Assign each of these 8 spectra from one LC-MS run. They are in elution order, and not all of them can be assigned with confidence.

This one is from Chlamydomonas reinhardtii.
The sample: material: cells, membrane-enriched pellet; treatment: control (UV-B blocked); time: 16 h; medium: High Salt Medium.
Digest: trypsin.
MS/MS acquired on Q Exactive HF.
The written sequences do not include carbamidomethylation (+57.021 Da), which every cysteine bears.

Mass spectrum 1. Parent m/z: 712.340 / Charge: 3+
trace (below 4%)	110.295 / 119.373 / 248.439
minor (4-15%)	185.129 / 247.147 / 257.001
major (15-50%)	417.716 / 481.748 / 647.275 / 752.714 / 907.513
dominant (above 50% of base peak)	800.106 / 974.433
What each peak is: 647.28 -> y6; 974.43 -> y11; 247.15 -> b5 2+; 417.72 -> b8 2+; 481.75 -> b10 2+
Putative IDs: {"ARAPPPPM[Oxidation]AGAGAGAGAAGGDDQR": "60%"}

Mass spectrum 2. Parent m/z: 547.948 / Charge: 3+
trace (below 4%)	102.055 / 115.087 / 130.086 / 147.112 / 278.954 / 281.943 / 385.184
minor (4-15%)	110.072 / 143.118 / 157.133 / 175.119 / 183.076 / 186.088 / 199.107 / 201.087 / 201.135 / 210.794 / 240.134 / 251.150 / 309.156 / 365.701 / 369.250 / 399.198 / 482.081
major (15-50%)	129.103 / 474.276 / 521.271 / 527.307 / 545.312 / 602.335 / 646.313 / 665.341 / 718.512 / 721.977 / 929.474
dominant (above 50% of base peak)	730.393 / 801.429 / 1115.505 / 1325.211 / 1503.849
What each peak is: 175.12 -> y1; 474.28 -> y5; 545.31 -> y6; 602.34 -> y7; 730.39 -> y9; 365.70 -> y9 2+; 801.43 -> y10; 157.13 -> a2; 183.08 -> internal-AE-H2O; 186.09 -> internal-GAG; 201.09 -> internal-AE; 102.06 -> Imm-E
Putative IDs: {"ALQAEAEGAAGAGAGGGKR": "90%"}
Residues the ladder does not order: A1-A9, G11-A12, G15-K18

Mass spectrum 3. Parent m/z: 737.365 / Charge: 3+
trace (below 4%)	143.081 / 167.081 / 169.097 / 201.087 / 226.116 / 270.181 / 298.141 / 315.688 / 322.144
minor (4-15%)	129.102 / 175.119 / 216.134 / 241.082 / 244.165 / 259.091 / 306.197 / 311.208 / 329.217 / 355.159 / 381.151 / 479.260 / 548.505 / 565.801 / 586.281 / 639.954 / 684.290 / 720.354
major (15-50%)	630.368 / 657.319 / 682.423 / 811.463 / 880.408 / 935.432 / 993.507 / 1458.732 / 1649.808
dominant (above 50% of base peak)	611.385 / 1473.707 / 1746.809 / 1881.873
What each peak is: 244.17 -> y2; 611.39 -> y6; 306.20 -> y6 2+; 682.42 -> y7; 811.46 -> y8; 1881.87 -> y18; 216.13 -> b2; 329.22 -> b3; 129.10 -> y1-H2O; 311.21 -> b3-H2O; 226.12 -> internal-PGA; 298.14 -> internal-EAP; 355.16 -> internal-PGAE
Putative IDs: {"SKLPGAEEEAEEEEAPAAKPK": "90%"}
Residues the ladder does not order: S1-K2, P4-E13, P16-K19, P20-K21

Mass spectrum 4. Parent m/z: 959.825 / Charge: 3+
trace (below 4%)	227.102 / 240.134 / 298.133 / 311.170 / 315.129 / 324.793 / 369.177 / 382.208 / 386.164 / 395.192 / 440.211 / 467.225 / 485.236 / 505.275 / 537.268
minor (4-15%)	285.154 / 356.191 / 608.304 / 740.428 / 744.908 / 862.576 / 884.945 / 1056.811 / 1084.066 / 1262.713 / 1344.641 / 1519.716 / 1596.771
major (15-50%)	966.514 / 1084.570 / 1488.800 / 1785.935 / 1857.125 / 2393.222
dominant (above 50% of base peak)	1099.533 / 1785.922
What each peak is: 740.43 -> y7; 966.51 -> y9; 1262.71 -> y12; 1488.80 -> y14; 744.91 -> y14 2+; 1785.94 -> y17; 1084.07 -> y22 2+; 2393.22 -> y24; 285.15 -> b3; 356.19 -> b4; 485.24 -> b5; 884.95 -> y17-NH3 2+; 467.23 -> b5-H2O; 240.13 -> internal-PAA; 311.17 -> internal-PAAA; 315.13 -> internal-NAE; 369.18 -> internal-EPAA; 382.21 -> internal-PAAAA; 395.19 -> internal-PEPA; 537.27 -> internal-PEPAAA
Putative IDs: {"AVNAEPEPAAAAPAEPEPAKPEPPKAAEK": "90%"}
Residues the ladder does not order: A1-N3, P6-E7, P8-A12, P13-E15, P16-E17, P18-K20, P21-E22, P23-K29

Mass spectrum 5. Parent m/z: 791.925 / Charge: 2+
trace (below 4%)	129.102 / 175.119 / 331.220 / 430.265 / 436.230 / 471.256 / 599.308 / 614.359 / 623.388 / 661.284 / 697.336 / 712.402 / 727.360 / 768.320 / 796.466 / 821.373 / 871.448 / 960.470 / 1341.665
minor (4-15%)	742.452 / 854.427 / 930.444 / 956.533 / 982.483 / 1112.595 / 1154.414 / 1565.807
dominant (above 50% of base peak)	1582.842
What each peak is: 175.12 -> y1; 331.22 -> y2; 871.45 -> y6; 436.23 -> y6 2+; 1112.60 -> y8; 1341.67 -> y10; 471.26 -> b4; 712.40 -> b6; 854.43 -> y6-NH3; 982.48 -> y7-NH3; 1582.84 -> prec
Putative IDs: {"LKNDIQPWQERR": "90%"}
Residues the ladder does not order: L1-K2, N3-D4, I5-Q6, P7-E10

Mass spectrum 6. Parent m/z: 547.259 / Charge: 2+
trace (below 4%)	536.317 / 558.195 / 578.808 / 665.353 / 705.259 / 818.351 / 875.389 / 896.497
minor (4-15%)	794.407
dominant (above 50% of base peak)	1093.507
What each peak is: none
Putative IDs: unassigned

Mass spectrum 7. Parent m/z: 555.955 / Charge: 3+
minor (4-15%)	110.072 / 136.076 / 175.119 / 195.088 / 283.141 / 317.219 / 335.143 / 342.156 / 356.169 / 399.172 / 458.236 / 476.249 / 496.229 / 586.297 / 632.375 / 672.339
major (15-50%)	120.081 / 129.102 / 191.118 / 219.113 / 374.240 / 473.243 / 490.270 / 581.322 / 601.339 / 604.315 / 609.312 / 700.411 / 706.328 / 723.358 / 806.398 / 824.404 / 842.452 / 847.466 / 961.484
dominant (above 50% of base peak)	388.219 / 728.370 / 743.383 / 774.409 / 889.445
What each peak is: 388.22 -> y4; 672.34 -> y6; 743.38 -> y7; 842.45 -> y8; 195.09 -> b2; 342.16 -> b3; 399.17 -> b4; 496.23 -> b5; 609.31 -> b6; 723.36 -> b7; 824.40 -> b8; 129.10 -> y1-H2O; 706.33 -> b7-NH3; 806.40 -> b8-H2O; 581.32 -> a6; 356.17 -> internal-AFH; 110.07 -> Imm-H; 120.08 -> Imm-F
Putative IDs: {"GHFGPINTVAFHPSGK": "99%"}
Residues the ladder does not order: G1-H2, F11-H12, P13-K16

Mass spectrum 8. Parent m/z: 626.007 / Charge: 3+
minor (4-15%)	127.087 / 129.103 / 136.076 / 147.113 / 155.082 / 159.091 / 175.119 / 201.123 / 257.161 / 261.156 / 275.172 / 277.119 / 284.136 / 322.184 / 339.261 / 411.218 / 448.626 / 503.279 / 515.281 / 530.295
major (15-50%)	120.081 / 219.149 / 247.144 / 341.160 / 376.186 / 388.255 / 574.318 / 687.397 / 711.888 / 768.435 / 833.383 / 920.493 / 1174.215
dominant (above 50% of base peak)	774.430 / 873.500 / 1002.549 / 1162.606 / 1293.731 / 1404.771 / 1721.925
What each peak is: 147.11 -> y1; 261.16 -> y2; 1293.73 -> y12; 711.89 -> y13 2+; 768.44 -> y14 2+; 1721.93 -> y15; 155.08 -> b2; 341.16 -> b3; 129.10 -> y1-H2O; 1404.77 -> y13-H2O; 127.09 -> a2; 159.09 -> Imm-W
Putative IDs: {"GPWLEPLRGPNGLDLNK": "90%"}
Residues the ladder does not order: G1-P2, P6-L15
Apparently also in the isolation window: VFEVSLADLQK (2+), giving 247.14 -> b2; 275.17 -> y2; 376.19 -> b3; 388.26 -> y3; 503.28 -> y4; 574.32 -> y5; 774.43 -> y7; 873.50 -> y8; 1002.55 -> y9